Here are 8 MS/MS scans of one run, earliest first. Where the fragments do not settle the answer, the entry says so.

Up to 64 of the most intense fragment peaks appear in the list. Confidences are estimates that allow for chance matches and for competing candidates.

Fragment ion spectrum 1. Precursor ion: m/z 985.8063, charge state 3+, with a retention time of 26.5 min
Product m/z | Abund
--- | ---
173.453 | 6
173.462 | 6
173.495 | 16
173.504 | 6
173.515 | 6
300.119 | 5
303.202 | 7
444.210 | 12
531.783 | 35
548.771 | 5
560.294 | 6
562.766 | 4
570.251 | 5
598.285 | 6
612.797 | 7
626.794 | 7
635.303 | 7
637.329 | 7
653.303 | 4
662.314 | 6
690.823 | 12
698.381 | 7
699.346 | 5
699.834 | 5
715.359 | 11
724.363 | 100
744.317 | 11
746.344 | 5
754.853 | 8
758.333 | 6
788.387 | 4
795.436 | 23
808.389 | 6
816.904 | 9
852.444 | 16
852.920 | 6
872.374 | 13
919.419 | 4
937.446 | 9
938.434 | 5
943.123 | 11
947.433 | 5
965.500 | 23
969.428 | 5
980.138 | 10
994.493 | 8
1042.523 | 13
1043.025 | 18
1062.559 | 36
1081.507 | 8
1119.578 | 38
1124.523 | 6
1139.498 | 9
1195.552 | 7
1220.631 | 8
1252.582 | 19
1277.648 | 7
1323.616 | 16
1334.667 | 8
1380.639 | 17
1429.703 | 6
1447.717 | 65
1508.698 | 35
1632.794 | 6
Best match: GAP[+15.9949]GEKGEGGP[+15.9949]P[+15.9949]GIAGQP[+15.9949]GGTGPP[+15.9949]GPP[+15.9949]GPQGVK
Match confidence: 0.60
Neutral mass: 2954.397 Da
Ions assigned:
int(P[+15.9949]GE): 300.12
y3: 303.20
int(EKGE): 444.21
y11++: 531.78
y12++: 560.29
b13++: 570.25
b14++: 626.79
b15-H2O++: 653.30
b15++: 662.31
b16++: 690.82
y7: 698.38
y16-H2O++: 715.36
y16++: 724.36
b17-NH3++: 746.34
b17++: 754.85
y17++: 788.39
y8: 795.44
y18-NH3++: 808.39
y18++: 816.90
b22-H2O++: 938.43
y31+++: 943.12
b22++: 947.43
y10: 965.50
b11: 969.43
prec-NH3+++: 980.14
y11: 1062.56
y12: 1119.58
b13: 1139.50
y13: 1220.63
b14: 1252.58
y14: 1277.65
b15: 1323.62
y15: 1334.67
b16: 1380.64
y16-H2O: 1429.70
y16: 1447.72
b17: 1508.70
y18: 1632.79

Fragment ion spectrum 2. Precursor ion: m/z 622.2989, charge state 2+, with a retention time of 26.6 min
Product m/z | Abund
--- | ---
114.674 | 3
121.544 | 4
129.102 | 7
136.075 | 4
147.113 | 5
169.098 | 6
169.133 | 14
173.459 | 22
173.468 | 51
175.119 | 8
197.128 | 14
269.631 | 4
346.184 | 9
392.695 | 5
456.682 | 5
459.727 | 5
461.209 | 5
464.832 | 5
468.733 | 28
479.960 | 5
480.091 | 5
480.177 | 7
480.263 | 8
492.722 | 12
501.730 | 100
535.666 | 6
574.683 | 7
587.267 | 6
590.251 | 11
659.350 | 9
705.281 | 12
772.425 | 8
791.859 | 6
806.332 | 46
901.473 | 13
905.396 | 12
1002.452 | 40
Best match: AGIPVTDEN[+0.9840]GNR
Match confidence: 0.98
PTMs: deamidation on N9
Share of listed intensity explained: 55%
Backbone bonds with an ion: 8 of 11
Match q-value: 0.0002
Protein match: Sideroflexin-1 (SFXN1, A5A761)
Protein's organism: Sus scrofa
Neutral mass: 1242.583 Da
Residues the ladder does not order: A1-I3, G10-N11
Ions assigned:
int(PV-CO): 169.13
y1: 175.12
int(PV): 197.13
y3: 346.18
y4: 461.21
y9-H2O++: 492.72
y9++: 501.73
y5: 590.25
y6: 705.28
y7: 806.33
y8: 905.40
y9: 1002.45

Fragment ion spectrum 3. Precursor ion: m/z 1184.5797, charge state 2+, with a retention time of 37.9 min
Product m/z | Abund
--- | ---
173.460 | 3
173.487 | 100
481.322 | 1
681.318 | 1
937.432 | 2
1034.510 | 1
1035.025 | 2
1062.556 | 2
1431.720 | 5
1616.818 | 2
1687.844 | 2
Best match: GEGGPP[+15.9949]GIAGQPGGTGPP[+15.9949]GPP[+15.9949]GPQGVK
Match confidence: 0.25
Neutral mass: 2367.145 Da
Ions assigned:
b8: 681.32
b11: 937.43
b12: 1034.51
y11: 1062.56
y16: 1431.72
y18: 1616.82
y19: 1687.84

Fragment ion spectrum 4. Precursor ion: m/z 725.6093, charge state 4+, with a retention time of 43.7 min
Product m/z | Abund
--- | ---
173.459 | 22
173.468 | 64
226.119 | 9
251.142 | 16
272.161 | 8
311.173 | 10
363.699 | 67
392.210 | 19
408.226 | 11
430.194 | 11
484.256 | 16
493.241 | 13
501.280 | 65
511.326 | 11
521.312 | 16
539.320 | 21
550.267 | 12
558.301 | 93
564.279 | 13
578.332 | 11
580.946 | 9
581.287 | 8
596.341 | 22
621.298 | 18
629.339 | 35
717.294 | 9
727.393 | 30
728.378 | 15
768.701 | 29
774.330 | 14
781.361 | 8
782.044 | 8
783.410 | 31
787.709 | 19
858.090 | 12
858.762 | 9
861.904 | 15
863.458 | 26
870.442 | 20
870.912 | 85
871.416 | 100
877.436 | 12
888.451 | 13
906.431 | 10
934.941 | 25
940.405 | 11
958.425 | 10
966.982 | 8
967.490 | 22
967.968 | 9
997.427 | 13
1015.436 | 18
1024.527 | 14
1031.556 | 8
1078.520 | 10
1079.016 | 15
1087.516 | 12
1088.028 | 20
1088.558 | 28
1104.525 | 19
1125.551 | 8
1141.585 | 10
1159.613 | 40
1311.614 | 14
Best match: no peptide assigned
Neutral mass: 2898.408 Da

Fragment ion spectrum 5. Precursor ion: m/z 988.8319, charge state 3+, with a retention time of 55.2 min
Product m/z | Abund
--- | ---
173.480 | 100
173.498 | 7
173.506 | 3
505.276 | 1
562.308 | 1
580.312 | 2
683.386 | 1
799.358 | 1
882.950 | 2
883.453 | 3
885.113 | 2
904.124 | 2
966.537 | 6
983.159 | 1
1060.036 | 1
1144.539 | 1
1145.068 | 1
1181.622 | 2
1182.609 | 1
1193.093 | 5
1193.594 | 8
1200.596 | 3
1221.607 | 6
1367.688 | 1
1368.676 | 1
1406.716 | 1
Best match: GPTGPIGPP[+15.9949]GPAGQPGDKGESGAP[+15.9949]GLP[+15.9949]GIAGPR
Match confidence: 0.30
Neutral mass: 2963.474 Da
Ions assigned:
b6-H2O: 505.28
b7-H2O: 562.31
b7: 580.31
y7: 683.39
y19++: 882.95
y19++ M+1: 883.45
y10: 966.54
prec-NH3+++: 983.16
y13: 1181.62
b14-H2O: 1182.61
y26++: 1193.09
y26++ M+1: 1193.59
b14: 1200.60
y27++: 1221.61
y15: 1367.69

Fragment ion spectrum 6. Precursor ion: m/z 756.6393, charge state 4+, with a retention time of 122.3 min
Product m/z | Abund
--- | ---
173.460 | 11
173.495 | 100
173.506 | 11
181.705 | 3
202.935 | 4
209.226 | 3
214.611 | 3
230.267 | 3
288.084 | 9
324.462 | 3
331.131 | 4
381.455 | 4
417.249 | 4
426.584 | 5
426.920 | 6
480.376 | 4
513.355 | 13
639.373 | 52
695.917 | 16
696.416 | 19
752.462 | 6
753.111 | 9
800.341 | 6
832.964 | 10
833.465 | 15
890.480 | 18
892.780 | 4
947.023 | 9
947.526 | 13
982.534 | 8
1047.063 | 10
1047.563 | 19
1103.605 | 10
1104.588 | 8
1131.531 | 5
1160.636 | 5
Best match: DGN[+0.9840]ASGTTLLEALDC[+58.0055]ILPPTRPTDKPLR
Match confidence: 0.40
Neutral mass: 3022.528 Da
Ions assigned:
b3: 288.08
y11+++: 426.58
y11+++ M+1: 426.92
y4: 513.36
y11++: 639.37
y12++: 695.92
y12++ M+1: 696.42
y13++: 752.46
b9-H2O: 800.34
y14++: 832.96
y14++ M+1: 833.47
y15++: 890.48
y16++: 947.02
y16++ M+1: 947.53
y17++: 982.53
y18++: 1047.06
y18++ M+1: 1047.56
y19++: 1103.61
b12: 1131.53

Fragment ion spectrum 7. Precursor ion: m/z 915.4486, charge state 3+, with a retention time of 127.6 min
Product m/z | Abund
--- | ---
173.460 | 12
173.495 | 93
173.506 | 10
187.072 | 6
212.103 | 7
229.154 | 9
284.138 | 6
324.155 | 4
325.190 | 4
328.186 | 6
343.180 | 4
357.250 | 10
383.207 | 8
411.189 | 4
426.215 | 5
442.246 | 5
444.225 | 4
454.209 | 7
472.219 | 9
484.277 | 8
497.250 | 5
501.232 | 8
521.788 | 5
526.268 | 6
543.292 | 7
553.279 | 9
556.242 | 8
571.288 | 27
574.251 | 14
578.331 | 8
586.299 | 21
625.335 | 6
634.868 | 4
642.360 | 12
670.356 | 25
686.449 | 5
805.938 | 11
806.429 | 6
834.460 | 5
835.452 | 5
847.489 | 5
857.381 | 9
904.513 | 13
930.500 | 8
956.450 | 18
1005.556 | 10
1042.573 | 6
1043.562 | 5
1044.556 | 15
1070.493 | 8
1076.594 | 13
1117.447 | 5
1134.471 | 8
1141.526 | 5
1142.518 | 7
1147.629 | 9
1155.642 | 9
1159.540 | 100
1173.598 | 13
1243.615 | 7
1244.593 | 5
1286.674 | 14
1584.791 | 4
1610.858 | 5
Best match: DATNVGDEGGFAPNILENN[+0.9840]EALELLK
Match confidence: 0.65
Also possible: DATNVGDEGGFAPNILEN[+0.9840]NEALELLK (0.20)
Neutral mass: 2743.324 Da
Ions assigned for the leading candidate:
b2: 187.07
b5: 501.23
y6: 686.45
y14++: 805.94
y8: 930.50
y9: 1044.56
b12-NH3: 1117.45
b12: 1134.47
y10: 1173.60
y11: 1286.67
y14: 1610.86

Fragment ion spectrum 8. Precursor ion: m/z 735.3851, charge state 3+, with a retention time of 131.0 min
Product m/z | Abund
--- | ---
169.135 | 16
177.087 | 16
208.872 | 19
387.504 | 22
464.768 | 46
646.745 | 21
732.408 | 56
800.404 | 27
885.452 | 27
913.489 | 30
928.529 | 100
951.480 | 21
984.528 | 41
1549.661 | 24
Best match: DWNK[+58.0055]VVLAYEPVWAIGTGK
Match confidence: 0.35
Neutral mass: 2203.133 Da
Ions assigned:
y9++: 464.77
y7: 732.41
b6: 800.40
b7: 913.49
y9: 928.53
b8: 984.53

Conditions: Sample: Sus scrofa. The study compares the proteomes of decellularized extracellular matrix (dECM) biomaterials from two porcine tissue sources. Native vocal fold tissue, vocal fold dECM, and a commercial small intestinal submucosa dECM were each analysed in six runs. Recorded for this sample: material: vocal fold; treatment: native (not decellularized). Proteolysis was carried out with trypsin. Measured on Orbitrap Fusion.